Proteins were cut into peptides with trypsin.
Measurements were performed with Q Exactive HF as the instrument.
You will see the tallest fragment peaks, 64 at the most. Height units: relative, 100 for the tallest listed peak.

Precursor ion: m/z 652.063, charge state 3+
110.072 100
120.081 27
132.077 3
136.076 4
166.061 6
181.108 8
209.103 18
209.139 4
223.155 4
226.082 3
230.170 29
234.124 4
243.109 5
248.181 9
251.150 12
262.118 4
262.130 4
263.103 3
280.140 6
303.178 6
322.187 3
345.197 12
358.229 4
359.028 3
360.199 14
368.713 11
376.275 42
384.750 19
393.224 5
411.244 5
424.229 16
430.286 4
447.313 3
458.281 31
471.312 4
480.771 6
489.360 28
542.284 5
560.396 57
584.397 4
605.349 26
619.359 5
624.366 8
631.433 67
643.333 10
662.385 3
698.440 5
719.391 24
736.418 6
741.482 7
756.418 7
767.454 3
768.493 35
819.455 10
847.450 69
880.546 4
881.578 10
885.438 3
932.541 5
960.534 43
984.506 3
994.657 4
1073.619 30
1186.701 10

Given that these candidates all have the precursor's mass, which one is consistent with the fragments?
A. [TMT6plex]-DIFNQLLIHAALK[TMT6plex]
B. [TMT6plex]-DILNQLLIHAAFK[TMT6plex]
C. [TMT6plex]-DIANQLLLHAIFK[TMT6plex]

A; [TMT6plex]-DIFNQLLIHAALK[TMT6plex]. Matching b and y ions: 17 for A, 3 for B and 4 for C.

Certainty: confident
Fragment matches: [(110.072, "imm H"), (120.081, "imm F"), (181.108, "int. HA-CO"), (209.103, "int. HA"), (223.155, "int. IH-CO"), (230.170, "cleaved tag"), (234.124, "int. FN-CO"), (243.109, "int. NQ"), (251.150, "int. IH"), (262.118, "int. FN"), (280.140, "int. HAA"), (322.187, "int. IHA"), (345.197, "b1"), (376.275, "y1"), (384.750, "y5++"), (393.224, "int. IHAA"), (430.286, "a2"), (458.281, "b2"), (489.360, "y2"), (560.396, "y3"), (605.349, "b3"), (631.433, "y4"), (662.385, "b9++"), (719.391, "b4"), (768.493, "y5"), (819.455, "a5"), (847.450, "b5"), (881.578, "y6"), (932.541, "a6"), (960.534, "b6"), (994.657, "y7"), (1073.619, "b7"), (1186.701, "b8")]